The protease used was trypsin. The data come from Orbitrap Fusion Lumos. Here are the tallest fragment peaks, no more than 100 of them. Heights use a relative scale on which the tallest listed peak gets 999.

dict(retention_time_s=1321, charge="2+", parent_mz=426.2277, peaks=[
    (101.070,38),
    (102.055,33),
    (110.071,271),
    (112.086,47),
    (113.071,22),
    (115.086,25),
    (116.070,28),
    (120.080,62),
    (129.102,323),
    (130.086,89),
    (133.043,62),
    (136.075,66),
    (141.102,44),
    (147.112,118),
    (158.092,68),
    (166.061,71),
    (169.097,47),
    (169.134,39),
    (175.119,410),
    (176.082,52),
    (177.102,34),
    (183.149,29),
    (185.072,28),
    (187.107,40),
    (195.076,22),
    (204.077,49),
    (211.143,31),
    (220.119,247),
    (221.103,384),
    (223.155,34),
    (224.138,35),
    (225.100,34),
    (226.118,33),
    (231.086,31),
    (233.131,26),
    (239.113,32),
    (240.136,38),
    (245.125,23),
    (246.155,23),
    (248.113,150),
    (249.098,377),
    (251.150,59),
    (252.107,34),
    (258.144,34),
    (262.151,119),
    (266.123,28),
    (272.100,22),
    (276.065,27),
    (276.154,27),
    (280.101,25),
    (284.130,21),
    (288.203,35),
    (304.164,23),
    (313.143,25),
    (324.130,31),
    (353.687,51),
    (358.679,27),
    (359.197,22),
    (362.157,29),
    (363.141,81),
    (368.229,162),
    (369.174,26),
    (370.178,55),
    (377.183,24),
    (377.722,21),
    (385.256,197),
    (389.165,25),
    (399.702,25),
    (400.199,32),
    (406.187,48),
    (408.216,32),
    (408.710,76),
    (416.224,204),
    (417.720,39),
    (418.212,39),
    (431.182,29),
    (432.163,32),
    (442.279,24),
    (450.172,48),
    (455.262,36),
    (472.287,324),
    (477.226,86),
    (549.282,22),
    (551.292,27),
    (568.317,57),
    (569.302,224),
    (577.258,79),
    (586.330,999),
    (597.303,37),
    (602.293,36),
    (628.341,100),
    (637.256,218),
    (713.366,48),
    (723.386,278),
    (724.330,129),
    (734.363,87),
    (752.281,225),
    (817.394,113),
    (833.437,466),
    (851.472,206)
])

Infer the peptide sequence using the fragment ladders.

Precursor at m/z 426.2277 and 2+, hence neutral mass 850.441 Da.

y ions, from the C-terminus, starting at water plus a proton (19.018):
y1 175.119: +156.101 = R
y2 288.203: +113.084 = L/I
y3 385.256: +97.053 = P
y4 472.287: +87.031 = S
y5 586.330: +114.043 = N
y6 723.386: +137.056 = H
Going from the last y ion to the whole peptide (MH+): 128.06 = Q

The match is QHNSPLR (calculated mass 850.441 Da). The mass differences alone cannot distinguish L from I.

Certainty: 0.99
Annotated peaks:
y5	586.330
y1	175.119
b2-17	249.098
y4	472.287
y6	723.386
immonium H	110.071
y5-17	569.302
y3	385.256
y3-17	368.229
b2-18	248.113
b3-17	363.141
y1-17	158.092
y5-18	568.317
y6-17(2+)	353.687
b4-17	450.172
immonium R-17	112.086
precursor-17(2+)	417.720
a1	101.070
y4-17	455.262
y2	288.203
internal HN	252.107
b4-18(2+)	225.100
internal PL	211.143
internal PL-28	183.149
b3-18	362.157
b2	266.123